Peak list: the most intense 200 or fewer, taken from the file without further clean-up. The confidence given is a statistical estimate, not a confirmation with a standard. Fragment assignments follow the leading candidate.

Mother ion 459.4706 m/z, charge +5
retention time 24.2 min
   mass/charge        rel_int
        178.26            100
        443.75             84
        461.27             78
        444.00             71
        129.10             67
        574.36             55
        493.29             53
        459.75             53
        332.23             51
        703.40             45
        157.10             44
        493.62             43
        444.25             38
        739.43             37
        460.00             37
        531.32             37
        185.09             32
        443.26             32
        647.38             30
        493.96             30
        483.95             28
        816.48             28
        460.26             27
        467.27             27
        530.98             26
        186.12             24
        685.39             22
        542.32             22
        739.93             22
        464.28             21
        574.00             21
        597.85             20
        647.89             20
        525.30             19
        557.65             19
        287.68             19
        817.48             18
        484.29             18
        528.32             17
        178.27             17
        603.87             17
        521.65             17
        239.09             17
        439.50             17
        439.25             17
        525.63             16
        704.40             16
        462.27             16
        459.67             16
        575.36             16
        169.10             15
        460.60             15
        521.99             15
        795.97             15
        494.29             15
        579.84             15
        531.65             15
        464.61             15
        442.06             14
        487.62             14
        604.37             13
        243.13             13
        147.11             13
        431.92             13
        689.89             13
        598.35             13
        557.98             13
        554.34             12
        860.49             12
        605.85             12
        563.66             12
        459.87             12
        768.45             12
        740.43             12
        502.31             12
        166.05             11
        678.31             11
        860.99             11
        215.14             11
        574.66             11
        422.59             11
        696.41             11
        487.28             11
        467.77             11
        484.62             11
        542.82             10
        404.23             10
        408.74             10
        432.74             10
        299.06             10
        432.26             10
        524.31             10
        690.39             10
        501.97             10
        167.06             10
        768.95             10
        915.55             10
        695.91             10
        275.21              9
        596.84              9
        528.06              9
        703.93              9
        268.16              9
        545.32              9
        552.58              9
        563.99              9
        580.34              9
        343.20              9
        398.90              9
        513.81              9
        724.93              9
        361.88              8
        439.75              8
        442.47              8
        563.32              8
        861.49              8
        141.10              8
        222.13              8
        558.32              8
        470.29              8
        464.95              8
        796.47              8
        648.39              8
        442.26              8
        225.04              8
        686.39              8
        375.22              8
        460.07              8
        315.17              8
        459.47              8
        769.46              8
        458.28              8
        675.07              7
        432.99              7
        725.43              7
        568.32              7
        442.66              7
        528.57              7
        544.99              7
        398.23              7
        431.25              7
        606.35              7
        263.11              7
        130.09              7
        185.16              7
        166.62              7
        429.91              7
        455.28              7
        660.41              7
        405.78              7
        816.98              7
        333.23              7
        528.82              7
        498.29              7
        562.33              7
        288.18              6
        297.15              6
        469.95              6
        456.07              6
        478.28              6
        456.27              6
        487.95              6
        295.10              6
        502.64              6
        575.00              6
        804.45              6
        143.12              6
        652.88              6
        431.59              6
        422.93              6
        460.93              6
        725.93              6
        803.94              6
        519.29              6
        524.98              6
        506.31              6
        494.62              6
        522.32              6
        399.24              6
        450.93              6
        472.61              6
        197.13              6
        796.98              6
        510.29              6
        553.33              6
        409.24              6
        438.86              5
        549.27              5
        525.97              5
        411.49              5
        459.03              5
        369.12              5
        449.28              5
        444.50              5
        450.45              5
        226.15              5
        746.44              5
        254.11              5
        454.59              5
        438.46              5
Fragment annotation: 147.11 [y1]; 275.21 [y2]; 332.23 [y3]; 166.62 [y3^2+]; 461.27 [y4]; 574.36 [y5]; 287.68 [y5^2+]; 703.40 [y6]; 816.48 [y7]; 408.74 [y7^2+]; 915.55 [y8]; 542.32 [y10^2+]; 361.88 [y10^3+]; 442.06 [y20^5+]; 185.09 [b2]; 605.85 [b11^2+]; 404.23 [b11^3+]; 689.89 [b13^2+]; 739.43 [b14^2+]; 493.29 [b14^3+]; 795.97 [b15^2+]; 530.98 [b15^3+]; 860.49 [b16^2+]; 574.00 [b16^3+]; 129.10 [y1-18]; 130.09 [y1-17]; 443.26 [y4-18]; 222.13 [y4-18^2+]; 685.39 [y6-18]; 343.20 [y6-18^2+]; 254.11 [b3-18]; 596.84 [b11-18^2+]; 157.10 [a2]; 456.07 [prec-17^5+]; 459.47 [prec^5+]; 268.16 [int. PAV]; 297.15 [int. EGK-18]; 315.17 [int. EGK]; 487.28 [int. TKKE]; 510.29 [int. PAVLE]; 288.18 [y5^2+ isotope]; 333.23 [y3 isotope]; 409.24 [y7^2+ isotope]; 442.26 [y20^5+ isotope]; 442.47 [y20^5+ 2nd isotope]; 442.66 [y20^5+ 3rd isotope]; 456.27 [prec-17^5+ isotope]; 459.67 [prec^5+ isotope]; 459.87 [prec^5+ 2nd isotope]; 460.07 [prec^5+ 3rd isotope]; 462.27 [y4 isotope]; 493.62 [b14^3+ isotope]; 493.96 [b14^3+ 2nd isotope]; 494.29 [b14^3+ 3rd isotope]; 531.32 [b15^3+ isotope]; 531.65 [b15^3+ 2nd isotope]; 542.82 [y10^2+ isotope]; 575.36 [y5 isotope]; 606.35 [b11^2+ isotope]; 686.39 [y6-18 isotope]; 690.39 [b13^2+ isotope]; 704.40 [y6 isotope]; 739.93 [b14^2+ isotope]; 740.43 [b14^2+ 2nd isotope]; 796.47 [b15^2+ isotope]; 796.98 [b15^2+ 2nd isotope]; 817.48 [y7 isotope]; 860.99 [b16^2+ isotope]; 861.49 [b16^2+ 2nd isotope]
Possible peptides:
  SPSPKRATKKEPAVLELEGKK 99%
Molecular formula: C101H177N29O31; Monoisotopic mass: 2292.3165 Da; Matched intensity: 43%; Protein match: Adenylyl cyclase-associated protein 1 (CAP1, Q01518); Taxon: Homo sapiens; Order not fixed by the main ion series: S3-E11, P12-A13

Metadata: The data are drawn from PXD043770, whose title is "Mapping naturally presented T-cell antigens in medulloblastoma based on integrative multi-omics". The analysed material came from Homo sapiens. Recorded for this sample: material: brain tumor tissue; clinical group: medulloblastoma; extract: HLA class II immunoprecipitation (Tü39 and L243). No protease was added before measurement. Precursors were fragmented using HCD; instrument: Orbitrap Fusion Lumos.